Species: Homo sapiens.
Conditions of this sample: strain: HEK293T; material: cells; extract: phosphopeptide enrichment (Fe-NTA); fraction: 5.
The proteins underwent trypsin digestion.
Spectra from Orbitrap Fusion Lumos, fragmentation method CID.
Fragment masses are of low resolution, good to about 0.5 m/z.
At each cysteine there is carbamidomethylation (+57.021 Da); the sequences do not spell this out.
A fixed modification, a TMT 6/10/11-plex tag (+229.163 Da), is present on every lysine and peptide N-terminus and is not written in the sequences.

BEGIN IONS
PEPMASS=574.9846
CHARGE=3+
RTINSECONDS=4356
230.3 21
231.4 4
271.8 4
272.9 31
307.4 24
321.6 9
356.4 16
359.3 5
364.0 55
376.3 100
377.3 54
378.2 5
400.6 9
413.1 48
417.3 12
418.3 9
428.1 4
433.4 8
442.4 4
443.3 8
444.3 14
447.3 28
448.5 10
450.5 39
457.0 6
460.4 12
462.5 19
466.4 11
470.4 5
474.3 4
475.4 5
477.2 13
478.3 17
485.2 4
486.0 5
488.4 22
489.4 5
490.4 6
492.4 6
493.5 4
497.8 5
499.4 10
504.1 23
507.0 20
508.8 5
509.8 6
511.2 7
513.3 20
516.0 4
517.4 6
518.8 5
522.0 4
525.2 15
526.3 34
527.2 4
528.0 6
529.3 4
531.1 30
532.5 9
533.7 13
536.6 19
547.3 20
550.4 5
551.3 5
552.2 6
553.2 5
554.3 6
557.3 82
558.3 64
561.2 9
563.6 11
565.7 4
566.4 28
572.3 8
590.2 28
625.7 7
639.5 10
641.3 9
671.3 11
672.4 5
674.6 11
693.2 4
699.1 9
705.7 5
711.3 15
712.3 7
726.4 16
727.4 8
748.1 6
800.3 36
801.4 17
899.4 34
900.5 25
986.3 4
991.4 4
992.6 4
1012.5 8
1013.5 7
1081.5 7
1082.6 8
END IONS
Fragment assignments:
- 376.3: y1 +K
- 447.3: y2 +A
- 272.9: y3²⁺ +P
- 711.3: y4 +S[Phospho]
- 356.4: y4²⁺
- 413.1: y5²⁺ +L
- 462.5: y6²⁺ +V
- 443.3: b2 +NV
- 572.3: b3 +E
- 671.3: b4 +V
- 800.3: b5 +E
- 400.6: b5²⁺
- 899.4: b6 +V
- 450.5: b6²⁺
- 1012.5: b7 +L
- 507.0: b7²⁺
- 674.6: b10²⁺ +S[Phospho]PA
- 526.3: y3-H2O
- 726.4: y5-H3PO4
- 364.0: y5-H3PO4²⁺
- 554.3: b3-H2O
- 1081.5: b8-H3PO4
- 590.2: b8²⁺ or b9-H3PO4²⁺
- 641.3: y9²⁺ or y10-H3PO4²⁺
- 448.5: y2 M+1
- 527.2: y3-H2O M+1
- 672.4: b4 M+1
- 712.3: y4 M+1
- 727.4: y5-H3PO4 M+1
- 801.4: b5 M+1
- 900.5: b6 M+1
Hits:
- NVEVEVLS[Phospho]PAK | almost certain
Modified residues: phosphorylation on S8
Theoretical neutral mass: 1721.9370 Da
Protein match: Zinc finger protein 518B (ZNF518B, Q9C0D4)
Position in protein: 310-320
Residues whose order the peaks leave open: N1-V2